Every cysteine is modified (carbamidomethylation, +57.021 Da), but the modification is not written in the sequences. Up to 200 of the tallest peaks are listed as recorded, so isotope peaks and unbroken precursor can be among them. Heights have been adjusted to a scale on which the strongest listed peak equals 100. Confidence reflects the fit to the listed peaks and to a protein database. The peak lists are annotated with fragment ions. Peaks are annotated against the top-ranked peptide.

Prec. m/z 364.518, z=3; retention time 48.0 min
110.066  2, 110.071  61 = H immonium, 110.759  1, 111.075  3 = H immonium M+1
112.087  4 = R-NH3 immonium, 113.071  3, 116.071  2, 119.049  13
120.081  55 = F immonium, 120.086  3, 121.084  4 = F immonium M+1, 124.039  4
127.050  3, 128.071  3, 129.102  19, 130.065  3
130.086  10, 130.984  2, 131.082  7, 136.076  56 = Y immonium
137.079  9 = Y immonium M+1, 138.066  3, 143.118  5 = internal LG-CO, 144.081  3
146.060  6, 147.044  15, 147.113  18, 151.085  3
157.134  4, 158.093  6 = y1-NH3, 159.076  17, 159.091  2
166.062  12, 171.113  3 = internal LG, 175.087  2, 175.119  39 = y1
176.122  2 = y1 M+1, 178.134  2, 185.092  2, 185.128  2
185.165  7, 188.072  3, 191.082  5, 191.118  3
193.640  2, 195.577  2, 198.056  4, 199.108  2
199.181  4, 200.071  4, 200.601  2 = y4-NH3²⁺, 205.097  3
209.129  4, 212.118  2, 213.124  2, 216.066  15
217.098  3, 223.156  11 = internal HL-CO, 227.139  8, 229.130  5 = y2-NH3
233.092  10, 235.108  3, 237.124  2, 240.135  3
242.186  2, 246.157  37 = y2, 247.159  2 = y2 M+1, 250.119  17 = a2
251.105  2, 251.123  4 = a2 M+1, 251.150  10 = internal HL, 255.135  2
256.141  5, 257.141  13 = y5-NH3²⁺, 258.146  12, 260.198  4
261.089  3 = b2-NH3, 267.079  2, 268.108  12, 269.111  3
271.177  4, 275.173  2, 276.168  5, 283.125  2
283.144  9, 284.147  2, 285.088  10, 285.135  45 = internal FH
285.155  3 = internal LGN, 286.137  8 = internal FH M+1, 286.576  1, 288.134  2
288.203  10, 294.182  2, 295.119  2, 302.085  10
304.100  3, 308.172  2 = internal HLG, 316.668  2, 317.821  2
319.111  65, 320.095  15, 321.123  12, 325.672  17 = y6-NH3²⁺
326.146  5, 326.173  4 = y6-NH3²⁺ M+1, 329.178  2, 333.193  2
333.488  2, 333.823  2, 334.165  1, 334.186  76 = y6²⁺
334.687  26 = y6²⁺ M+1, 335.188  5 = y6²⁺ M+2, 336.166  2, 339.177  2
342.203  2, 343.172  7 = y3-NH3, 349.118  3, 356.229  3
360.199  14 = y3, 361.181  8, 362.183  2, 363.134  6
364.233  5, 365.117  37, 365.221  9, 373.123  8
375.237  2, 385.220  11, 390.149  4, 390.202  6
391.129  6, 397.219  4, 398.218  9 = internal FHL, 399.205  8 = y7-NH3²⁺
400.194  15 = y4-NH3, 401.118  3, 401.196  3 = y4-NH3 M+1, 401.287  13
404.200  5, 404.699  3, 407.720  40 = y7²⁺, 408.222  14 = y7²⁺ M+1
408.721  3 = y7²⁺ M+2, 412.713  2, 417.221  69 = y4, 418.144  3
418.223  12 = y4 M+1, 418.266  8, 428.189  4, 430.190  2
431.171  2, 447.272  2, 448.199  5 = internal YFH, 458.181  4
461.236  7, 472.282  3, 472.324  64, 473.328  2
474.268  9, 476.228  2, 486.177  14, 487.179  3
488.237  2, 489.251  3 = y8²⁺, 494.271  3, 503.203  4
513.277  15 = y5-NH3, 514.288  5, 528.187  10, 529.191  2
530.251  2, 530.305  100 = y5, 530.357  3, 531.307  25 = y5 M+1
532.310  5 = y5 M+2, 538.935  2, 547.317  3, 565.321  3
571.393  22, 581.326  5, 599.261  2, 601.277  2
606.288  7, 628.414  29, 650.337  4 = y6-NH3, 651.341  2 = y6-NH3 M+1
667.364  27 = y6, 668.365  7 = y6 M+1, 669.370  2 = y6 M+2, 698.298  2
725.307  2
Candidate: NYFHLGNAR
How sure: 99%
Monoisotopic mass: 1090.5308 Da
Share of listed intensity explained: 52%
Backbone bonds with an ion: 8 of 8
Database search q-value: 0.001
Organism: Dehalobacter restrictus
Neutral mass: 1090.532 Da
Specificity: one end was not made by the enzyme
Residues the ladder does not order: none

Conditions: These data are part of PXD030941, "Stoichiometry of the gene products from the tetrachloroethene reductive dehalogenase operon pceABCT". Species: Dehalobacter restrictus. Peptides were generated by digestion with trypsin. Precursors were fragmented using HCD; instrument: Orbitrap Exploris 480.